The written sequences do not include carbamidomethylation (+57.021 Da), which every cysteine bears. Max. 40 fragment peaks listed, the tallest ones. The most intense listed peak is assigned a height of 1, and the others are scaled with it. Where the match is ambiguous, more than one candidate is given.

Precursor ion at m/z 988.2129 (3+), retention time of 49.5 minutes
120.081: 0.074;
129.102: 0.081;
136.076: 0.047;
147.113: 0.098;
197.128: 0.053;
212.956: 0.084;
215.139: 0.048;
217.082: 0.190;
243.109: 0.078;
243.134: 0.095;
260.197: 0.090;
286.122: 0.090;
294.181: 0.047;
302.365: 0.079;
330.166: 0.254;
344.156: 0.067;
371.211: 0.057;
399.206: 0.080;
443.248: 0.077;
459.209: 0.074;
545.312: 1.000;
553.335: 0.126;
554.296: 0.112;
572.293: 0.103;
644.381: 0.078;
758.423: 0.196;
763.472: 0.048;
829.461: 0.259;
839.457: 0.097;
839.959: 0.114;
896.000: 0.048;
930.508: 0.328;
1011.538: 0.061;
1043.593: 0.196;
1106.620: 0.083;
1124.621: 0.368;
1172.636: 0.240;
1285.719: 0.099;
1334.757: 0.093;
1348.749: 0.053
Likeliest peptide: SEILEPVKDIPLTNQLELTANVPGMLK
Probability: 99%
Mods: none
Monoisotopic mass: 2961.6097 Da
Error: +2.4 ppm
Bond coverage: 17 of 26
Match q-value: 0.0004
Stretches of unproven order: S1-E2, P6-D9, P11-L12, T13-Q15, P23-M25
Matched peaks:
120.081: 0.074 [?];
129.102: 0.081 [y1-H2O];
136.076: 0.047 [?];
147.113: 0.098 [y1];
197.128: 0.053 [int. PV];
212.956: 0.084 [?];
215.139: 0.048 [int. LT];
217.082: 0.190 [b2];
243.109: 0.078 [int. NQ];
243.134: 0.095 [int. EI];
260.197: 0.090 [y2];
286.122: 0.090 [int. PGM];
294.181: 0.047 [?];
302.365: 0.079 [?];
330.166: 0.254 [b3];
344.156: 0.067 [int. TNQ];
371.211: 0.057 [?];
399.206: 0.080 [int. PGML];
443.248: 0.077 [b4];
459.209: 0.074 [?];
545.312: 1.000 [y5];
553.335: 0.126 [int. PVKDI];
554.296: 0.112 [b10-NH3++];
572.293: 0.103 [b5];
644.381: 0.078 [y6];
758.423: 0.196 [y7];
763.472: 0.048 [?];
829.461: 0.259 [y8];
839.457: 0.097 [b15++];
839.959: 0.114 [b15++ M+1];
896.000: 0.048 [b16++];
930.508: 0.328 [y9];
1011.538: 0.061 [b9];
1043.593: 0.196 [y10];
1106.620: 0.083 [b10-H2O];
1124.621: 0.368 [b10];
1172.636: 0.240 [y11];
1285.719: 0.099 [y12];
1334.757: 0.093 [b12];
1348.749: 0.053 [?]

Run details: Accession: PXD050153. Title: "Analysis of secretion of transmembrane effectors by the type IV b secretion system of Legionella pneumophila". The origin of the sample is Legionella pneumophila. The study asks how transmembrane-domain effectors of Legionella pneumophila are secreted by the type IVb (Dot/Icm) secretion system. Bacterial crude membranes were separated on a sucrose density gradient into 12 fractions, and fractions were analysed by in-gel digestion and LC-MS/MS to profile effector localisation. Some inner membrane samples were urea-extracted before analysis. Sucrose gradient membrane fractionation into 12 fractions, optional 8 M urea extraction, SDS-PAGE, in-gel trypsin/chymotrypsin digestion; Easy-nLC 1200 reversed phase 57 or 87 min gradient, Q Exactive HF data-dependent HCD. The proteins were cleaved with trypsin. Fragmented using HCD.